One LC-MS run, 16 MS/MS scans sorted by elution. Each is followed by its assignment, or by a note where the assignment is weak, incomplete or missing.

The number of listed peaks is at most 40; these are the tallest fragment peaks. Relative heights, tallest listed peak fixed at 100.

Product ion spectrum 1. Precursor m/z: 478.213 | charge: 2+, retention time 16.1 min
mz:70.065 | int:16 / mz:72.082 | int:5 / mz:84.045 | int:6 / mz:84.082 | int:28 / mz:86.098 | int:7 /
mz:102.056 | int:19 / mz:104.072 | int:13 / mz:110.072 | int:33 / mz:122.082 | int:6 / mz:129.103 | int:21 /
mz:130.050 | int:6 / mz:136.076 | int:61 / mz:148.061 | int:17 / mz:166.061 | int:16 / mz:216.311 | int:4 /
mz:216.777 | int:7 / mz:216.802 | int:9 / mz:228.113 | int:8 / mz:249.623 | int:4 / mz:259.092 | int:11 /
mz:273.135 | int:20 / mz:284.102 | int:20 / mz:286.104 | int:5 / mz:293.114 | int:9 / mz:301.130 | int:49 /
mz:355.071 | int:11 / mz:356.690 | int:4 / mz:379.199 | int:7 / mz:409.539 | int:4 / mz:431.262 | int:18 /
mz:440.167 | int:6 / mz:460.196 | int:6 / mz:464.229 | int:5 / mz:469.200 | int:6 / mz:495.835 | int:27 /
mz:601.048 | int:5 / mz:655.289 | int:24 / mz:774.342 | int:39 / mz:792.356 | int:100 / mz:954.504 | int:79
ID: none found

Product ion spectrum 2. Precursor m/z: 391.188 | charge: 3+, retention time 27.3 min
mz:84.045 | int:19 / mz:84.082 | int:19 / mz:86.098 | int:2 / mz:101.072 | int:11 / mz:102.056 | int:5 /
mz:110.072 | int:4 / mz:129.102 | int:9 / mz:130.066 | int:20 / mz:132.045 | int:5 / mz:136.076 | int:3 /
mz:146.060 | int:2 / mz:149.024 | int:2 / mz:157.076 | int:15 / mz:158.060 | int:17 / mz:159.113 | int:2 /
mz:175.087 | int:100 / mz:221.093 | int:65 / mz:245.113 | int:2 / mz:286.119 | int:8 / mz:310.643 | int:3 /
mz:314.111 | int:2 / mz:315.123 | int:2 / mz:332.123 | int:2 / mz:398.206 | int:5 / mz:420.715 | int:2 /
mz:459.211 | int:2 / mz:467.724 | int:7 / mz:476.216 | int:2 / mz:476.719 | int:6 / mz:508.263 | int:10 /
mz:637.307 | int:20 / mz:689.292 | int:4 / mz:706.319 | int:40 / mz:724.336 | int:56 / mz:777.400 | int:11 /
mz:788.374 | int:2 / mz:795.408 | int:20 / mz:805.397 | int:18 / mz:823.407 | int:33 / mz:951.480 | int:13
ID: no peptide assigned

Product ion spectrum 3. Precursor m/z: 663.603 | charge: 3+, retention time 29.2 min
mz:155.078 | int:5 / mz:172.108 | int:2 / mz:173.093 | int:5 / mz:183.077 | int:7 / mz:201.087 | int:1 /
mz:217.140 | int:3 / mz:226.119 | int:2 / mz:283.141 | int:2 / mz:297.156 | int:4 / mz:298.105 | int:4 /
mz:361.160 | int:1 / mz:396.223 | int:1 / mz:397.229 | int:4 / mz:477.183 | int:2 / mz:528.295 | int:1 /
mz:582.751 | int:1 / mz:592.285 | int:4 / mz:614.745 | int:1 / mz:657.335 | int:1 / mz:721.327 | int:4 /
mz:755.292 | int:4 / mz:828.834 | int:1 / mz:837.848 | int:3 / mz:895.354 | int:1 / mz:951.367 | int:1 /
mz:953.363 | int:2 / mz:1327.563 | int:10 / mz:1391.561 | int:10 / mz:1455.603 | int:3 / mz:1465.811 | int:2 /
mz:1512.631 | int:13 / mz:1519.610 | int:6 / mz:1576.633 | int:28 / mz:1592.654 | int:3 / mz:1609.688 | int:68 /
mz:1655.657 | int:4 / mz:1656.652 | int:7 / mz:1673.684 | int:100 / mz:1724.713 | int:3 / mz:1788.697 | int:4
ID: unidentified

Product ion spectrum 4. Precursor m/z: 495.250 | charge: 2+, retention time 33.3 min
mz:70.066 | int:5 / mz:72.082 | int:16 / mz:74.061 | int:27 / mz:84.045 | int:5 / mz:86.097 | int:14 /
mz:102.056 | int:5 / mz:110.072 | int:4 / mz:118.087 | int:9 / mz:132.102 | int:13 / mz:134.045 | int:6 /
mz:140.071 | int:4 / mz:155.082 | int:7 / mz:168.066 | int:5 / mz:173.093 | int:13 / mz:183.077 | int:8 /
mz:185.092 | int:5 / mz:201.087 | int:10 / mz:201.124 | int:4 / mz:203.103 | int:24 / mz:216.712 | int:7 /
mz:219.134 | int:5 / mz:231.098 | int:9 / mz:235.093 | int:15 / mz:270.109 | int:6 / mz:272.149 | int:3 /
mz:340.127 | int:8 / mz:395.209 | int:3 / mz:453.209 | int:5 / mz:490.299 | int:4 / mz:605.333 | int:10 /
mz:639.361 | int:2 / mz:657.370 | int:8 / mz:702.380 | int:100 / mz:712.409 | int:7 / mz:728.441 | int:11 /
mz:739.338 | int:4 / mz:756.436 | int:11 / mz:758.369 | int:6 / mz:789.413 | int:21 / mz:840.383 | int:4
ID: EASPDRTTL
How sure: 0.98
Molecular formula: C40H68N12O17
Peak annotations:
132.102 → y1
490.299 → y4
605.333 → y5
702.380 → y6
789.413 → y7
395.209 → y7^2+
201.087 → b2
183.077 → b2-18
270.109 → b3-18
739.338 → b7-18
840.383 → b8-18
102.056 → a1
173.093 → a2
185.092 → internal SP
203.103 → internal TT
70.066 → Imm-P
74.061 → Imm-T
84.045 → Imm-E-18
86.097 → Imm-L/I

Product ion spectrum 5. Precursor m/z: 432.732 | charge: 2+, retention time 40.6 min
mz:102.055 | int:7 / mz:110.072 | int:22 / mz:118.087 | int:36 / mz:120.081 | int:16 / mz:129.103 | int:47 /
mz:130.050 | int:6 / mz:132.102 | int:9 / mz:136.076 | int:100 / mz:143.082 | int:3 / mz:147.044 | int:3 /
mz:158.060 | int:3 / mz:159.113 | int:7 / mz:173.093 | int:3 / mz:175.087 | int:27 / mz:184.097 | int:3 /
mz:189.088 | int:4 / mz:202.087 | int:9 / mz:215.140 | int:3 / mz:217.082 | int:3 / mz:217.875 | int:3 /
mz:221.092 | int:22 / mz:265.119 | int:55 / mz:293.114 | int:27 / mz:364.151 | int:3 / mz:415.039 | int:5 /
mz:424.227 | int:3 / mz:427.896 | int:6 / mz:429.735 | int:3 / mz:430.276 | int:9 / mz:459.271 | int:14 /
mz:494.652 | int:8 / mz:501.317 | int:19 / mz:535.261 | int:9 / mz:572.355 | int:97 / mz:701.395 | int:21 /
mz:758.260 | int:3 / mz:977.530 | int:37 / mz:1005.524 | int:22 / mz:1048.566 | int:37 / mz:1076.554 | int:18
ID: YEAAAARI
How sure: 0.95
Molecular formula: C38H61N11O12
Peak annotations:
132.102 → y1
430.276 → y4
501.317 → y5
572.355 → y6
701.395 → y7
293.114 → b2
364.151 → b3
265.119 → a2
143.082 → internal AA
102.055 → Imm-E
136.076 → Imm-Y

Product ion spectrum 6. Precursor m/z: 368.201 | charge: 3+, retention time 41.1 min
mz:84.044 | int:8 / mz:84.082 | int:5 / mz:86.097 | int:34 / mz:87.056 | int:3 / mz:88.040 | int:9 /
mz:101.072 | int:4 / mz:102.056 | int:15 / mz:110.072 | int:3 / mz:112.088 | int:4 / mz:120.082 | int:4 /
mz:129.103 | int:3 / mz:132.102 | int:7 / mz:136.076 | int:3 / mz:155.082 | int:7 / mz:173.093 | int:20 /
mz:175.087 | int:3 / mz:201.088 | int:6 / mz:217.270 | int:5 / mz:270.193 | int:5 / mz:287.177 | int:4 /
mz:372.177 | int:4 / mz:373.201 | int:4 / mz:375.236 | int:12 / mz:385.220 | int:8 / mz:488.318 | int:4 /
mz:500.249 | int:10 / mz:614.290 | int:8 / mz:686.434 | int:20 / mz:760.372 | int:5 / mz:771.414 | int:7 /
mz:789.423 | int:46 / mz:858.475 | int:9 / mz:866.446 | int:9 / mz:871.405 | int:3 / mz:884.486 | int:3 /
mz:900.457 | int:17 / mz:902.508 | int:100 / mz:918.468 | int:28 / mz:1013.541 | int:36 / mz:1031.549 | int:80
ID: AETDRLREI
How sure: 0.80
Peak annotations:
132.102 → y1
686.434 → y5
902.508 → y7
1031.549 → y8
201.088 → b2
884.486 → y7-18
1013.541 → y8-18
173.093 → a2
84.044 → Imm-E-18
86.097 → Imm-L/I
88.040 → Imm-D
102.056 → Imm-E
112.088 → Imm-R-17
Another precursor seems to contribute: RLDDNIRTV/3 at m/z 367.87, with b2 270.193, y3 375.236, b3 385.220, y4 488.318, b4 500.249, b5 614.290

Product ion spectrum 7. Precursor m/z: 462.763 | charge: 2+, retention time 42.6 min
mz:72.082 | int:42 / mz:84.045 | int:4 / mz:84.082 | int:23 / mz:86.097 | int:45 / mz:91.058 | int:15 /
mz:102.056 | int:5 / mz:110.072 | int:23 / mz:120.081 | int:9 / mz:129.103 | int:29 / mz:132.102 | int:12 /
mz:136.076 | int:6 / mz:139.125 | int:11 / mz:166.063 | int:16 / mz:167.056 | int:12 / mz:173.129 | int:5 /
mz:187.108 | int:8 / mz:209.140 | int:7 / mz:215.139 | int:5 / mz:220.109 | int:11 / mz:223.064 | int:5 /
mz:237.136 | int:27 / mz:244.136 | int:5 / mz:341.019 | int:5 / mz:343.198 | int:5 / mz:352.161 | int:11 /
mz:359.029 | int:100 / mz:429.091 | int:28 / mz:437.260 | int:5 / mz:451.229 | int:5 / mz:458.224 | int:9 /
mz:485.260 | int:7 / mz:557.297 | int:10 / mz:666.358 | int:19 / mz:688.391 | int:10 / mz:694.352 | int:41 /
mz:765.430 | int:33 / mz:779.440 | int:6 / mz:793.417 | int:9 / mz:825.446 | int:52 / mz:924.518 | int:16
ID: VHDVKDVL
How sure: 0.95
Molecular formula: C41H69N11O13
Peak annotations:
132.102 → y1
688.391 → y6
825.446 → y7
237.136 → b2
352.161 → b3
451.229 → b4
694.352 → b6
793.417 → b7
209.140 → a2
666.358 → a6
765.430 → a7
924.518 → precursor
343.198 → internal DVK
458.224 → internal DVKD
72.082 → Imm-V
84.082 → Imm-K-17
86.097 → Imm-L/I
110.072 → Imm-H

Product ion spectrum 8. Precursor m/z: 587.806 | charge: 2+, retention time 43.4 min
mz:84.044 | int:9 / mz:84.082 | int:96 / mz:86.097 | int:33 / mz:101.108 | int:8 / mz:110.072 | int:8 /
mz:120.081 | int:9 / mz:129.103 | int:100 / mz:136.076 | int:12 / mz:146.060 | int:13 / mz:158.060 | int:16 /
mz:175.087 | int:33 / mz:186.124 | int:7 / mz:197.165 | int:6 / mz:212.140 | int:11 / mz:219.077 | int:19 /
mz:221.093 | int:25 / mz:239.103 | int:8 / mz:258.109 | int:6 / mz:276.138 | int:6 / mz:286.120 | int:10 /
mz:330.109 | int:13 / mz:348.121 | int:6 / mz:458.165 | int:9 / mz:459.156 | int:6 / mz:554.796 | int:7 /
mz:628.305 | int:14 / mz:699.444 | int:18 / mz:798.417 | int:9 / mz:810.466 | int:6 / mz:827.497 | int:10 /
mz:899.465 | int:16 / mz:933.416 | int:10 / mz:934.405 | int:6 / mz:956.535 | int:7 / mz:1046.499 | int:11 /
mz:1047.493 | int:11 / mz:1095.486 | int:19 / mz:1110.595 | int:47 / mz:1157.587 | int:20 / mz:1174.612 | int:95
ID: KM[Oxidation]TGIGKGFGY
How sure: 0.85
Molecular formula: C53H83N13O15S
Peak annotations:
239.103 → y2
628.305 → y6
798.417 → y8
899.465 → y9
1046.499 → y10
276.138 → b2
221.093 → y2-18
212.140 → b2-64
101.108 → a1
84.082 → Imm-K-17
86.097 → Imm-L/I
120.081 → Imm-F
136.076 → Imm-Y

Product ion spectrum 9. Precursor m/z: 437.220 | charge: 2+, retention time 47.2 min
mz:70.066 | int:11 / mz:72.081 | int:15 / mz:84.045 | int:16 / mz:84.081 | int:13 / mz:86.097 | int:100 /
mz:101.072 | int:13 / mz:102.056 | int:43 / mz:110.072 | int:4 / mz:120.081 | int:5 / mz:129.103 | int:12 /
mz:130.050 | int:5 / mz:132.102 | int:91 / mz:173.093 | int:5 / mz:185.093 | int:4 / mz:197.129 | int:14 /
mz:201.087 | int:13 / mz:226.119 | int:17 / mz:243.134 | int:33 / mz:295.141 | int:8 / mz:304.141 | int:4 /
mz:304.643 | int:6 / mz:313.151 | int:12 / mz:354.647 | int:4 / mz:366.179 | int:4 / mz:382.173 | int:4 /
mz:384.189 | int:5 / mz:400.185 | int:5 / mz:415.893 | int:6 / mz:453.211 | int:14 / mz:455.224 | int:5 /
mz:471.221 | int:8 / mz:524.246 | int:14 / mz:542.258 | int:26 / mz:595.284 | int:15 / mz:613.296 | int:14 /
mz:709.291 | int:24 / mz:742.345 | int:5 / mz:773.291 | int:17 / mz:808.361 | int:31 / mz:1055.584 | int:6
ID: SPQSAAAEL
How sure: 0.98
Molecular formula: C36H60N10O15
Peak annotations:
132.102 → y1
185.093 → b2
313.151 → b3
400.185 → b4
471.221 → b5
542.258 → b6
613.296 → b7
742.345 → b8
243.134 → y2-18
295.141 → b3-18
382.173 → b4-18
453.211 → b5-18
524.246 → b6-18
595.284 → b7-18
173.093 → internal AE-28
201.087 → internal AE
226.119 → internal PQ
384.189 → internal PQSA
455.224 → internal PQSAA
70.066 → Imm-P
84.045 → Imm-E-18
86.097 → Imm-L/I
101.072 → Imm-Q
102.056 → Imm-E

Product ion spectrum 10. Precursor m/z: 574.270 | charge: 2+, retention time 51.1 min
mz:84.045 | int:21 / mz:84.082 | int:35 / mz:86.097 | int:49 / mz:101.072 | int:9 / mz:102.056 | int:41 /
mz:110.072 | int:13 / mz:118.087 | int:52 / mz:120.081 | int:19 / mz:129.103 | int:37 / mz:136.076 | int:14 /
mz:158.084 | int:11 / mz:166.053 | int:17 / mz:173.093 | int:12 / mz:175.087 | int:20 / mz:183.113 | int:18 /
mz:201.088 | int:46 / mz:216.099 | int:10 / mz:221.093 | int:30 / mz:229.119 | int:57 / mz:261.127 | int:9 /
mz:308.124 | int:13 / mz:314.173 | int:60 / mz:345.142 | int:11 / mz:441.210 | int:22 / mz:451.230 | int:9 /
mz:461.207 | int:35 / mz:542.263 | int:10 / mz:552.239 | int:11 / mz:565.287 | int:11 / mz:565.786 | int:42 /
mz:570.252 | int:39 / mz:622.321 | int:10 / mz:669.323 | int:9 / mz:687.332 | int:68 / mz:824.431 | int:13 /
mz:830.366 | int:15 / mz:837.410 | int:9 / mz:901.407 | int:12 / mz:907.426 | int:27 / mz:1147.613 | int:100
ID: AELM[Oxidation]PGASGAEV
How sure: 0.95
Molecular formula: C47H78N12O19S
Peak annotations:
118.087 → y1
687.332 → y8
201.088 → b2
314.173 → b3
461.207 → b4
830.366 → b9
901.407 → b10
229.119 → y2-18
669.323 → y8-18
622.321 → b7-64
837.410 → b10-64
173.093 → a2
216.099 → internal GAS
345.142 → internal SGAE
441.210 → internal PGASGA
84.045 → Imm-E-18
86.097 → Imm-L/I
102.056 → Imm-E

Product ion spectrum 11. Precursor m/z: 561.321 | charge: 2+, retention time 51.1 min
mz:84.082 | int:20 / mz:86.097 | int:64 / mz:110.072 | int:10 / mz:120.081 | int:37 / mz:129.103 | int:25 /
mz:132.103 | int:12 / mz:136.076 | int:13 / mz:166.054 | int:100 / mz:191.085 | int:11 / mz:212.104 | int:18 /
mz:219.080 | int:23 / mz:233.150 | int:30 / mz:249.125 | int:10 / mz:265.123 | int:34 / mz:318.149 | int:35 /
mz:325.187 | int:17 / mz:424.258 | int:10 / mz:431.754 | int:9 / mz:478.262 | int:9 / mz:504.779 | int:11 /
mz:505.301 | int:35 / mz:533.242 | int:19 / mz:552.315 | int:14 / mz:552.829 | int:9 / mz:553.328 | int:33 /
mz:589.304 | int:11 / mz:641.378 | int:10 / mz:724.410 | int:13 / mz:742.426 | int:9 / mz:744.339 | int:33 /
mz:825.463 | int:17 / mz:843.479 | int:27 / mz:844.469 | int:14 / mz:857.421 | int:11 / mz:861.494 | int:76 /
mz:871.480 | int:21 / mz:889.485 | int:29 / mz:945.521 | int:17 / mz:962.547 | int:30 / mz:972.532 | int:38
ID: RLKENTFTI
How sure: 0.90
Molecular formula: C50H84N14O15
Peak annotations:
132.103 → y1
233.150 → y2
641.378 → b5
742.426 → b6
889.485 → b7
724.410 → b6-18
871.480 → b7-18
972.532 → b8-18
861.494 → a7
552.315 → precursor-18^2+
84.082 → Imm-K-17
86.097 → Imm-L/I
120.081 → Imm-F

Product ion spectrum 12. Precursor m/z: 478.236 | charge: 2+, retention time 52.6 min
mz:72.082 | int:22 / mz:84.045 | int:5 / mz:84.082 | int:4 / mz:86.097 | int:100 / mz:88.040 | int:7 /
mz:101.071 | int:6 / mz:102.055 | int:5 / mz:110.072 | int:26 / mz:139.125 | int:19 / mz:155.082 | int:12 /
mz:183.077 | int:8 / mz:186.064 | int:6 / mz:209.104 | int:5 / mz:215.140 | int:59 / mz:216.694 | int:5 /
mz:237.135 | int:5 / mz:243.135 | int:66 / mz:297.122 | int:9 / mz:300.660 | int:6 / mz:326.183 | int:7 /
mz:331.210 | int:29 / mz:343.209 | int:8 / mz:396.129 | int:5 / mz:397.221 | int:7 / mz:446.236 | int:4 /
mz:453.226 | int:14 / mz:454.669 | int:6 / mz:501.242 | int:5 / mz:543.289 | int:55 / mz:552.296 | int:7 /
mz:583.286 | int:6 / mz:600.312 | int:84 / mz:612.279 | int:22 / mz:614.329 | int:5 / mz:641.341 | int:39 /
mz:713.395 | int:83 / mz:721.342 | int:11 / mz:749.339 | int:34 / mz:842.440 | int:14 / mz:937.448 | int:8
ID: QADPFAHVA
How sure: 0.90
Molecular formula: C43H62N12O13
Peak annotations:
326.183 → y3
397.221 → y4
641.341 → y6
183.077 → b2-17
297.122 → b3-18
612.279 → b6-18
749.339 → b7-18
101.071 → a1
453.226 → internal PFAH
552.296 → internal PFAHV
72.082 → Imm-V
84.045 → Imm-Q-17
88.040 → Imm-D
110.072 → Imm-H
Another precursor seems to contribute: IEIGPDGRV/2 at m/z 478.27, with b2 243.135, y3 331.210, y4 446.236, y5 543.289, y6 600.312, y7 713.395, y8 842.440

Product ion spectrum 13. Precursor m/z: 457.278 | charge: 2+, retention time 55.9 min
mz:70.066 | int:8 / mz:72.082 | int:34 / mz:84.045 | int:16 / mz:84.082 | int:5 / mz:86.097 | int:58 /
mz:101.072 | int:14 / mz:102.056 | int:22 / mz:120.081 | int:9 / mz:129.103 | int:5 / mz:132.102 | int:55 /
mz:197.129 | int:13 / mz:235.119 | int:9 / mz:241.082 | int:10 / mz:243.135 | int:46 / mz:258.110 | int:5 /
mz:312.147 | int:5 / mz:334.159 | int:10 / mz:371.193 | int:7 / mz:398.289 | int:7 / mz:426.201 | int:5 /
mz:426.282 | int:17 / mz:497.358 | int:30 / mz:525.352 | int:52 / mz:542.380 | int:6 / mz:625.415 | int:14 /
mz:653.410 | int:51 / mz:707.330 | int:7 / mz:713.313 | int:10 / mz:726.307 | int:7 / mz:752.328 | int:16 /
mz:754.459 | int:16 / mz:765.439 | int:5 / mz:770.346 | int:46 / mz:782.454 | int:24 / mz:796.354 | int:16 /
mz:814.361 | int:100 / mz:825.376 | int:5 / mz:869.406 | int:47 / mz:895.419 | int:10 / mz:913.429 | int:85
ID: LRGVVQEL
How sure: 0.85
Molecular formula: C40H72N12O12
Peak annotations:
132.102 → y1
426.282 → b4
525.352 → b5
653.410 → b6
782.454 → b7
243.135 → y2-18
371.193 → y3-18
398.289 → a4
497.358 → a5
625.415 → a6
754.459 → a7
72.082 → Imm-V
84.045 → Imm-E-18
86.097 → Imm-L/I
101.072 → Imm-Q
102.056 → Imm-E

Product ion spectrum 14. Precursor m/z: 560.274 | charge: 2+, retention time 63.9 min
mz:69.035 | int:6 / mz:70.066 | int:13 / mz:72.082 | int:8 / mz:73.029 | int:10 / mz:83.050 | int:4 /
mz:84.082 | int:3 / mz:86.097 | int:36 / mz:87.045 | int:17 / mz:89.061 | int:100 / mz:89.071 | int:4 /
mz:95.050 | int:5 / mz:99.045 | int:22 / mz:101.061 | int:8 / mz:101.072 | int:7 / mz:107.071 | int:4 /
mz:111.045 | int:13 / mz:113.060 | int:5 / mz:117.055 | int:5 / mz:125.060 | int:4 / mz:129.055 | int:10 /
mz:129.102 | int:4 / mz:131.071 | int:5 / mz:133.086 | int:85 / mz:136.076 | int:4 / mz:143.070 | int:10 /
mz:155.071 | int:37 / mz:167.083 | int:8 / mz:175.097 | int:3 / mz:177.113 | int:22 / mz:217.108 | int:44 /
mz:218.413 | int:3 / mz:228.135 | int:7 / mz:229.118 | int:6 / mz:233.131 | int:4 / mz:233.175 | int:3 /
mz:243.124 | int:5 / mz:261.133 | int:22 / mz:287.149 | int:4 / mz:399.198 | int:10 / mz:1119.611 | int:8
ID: unidentified

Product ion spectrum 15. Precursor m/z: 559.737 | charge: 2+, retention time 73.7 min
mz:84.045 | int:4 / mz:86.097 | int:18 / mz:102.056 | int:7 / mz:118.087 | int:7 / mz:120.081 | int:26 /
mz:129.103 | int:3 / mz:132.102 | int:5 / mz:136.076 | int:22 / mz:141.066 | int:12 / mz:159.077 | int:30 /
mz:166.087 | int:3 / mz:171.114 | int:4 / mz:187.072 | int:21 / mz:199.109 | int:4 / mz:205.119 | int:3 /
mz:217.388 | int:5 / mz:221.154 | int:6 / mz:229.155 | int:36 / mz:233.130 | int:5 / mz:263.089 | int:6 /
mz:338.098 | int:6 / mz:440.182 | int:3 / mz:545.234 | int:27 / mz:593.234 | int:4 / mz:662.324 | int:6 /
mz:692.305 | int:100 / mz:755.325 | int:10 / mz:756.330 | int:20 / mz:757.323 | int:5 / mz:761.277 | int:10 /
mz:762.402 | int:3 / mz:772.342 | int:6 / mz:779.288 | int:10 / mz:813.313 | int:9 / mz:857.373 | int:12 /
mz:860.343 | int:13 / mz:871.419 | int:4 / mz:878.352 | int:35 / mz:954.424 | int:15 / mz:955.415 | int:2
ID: none found

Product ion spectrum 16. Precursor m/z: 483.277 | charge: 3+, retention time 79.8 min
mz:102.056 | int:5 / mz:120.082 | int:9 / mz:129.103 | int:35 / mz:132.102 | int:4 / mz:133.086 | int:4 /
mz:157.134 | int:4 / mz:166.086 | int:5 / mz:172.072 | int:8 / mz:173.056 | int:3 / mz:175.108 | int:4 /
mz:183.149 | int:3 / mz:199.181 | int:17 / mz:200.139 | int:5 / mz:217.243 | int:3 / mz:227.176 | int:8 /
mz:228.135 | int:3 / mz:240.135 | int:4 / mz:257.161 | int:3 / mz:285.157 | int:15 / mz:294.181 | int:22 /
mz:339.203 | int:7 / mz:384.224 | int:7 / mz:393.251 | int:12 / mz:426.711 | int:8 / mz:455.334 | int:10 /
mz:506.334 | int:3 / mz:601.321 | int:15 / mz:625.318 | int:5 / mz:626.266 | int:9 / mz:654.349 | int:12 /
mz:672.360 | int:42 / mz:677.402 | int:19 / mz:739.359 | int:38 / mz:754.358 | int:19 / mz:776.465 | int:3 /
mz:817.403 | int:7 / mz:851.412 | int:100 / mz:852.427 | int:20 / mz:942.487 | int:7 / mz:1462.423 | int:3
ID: unassigned

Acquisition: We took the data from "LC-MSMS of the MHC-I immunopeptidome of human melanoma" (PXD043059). The sample comes from Homo sapiens. The study maps the MHC class I immunopeptidome of human melanoma to identify tumor antigens for immunotherapy. HLA class I-bound peptides were immunopurified and sequenced by LC-MS/MS, and the peptides were identified against sample-specific databases built from RNA-sequencing. The deposited runs come from several melanoma samples (cell lines or tumor tissues), each injected once or twice, with no treatment groups. The sample: extract: MHC class I immunoprecipitated peptides. Protease: none. Acquisition instrument: orbitrap.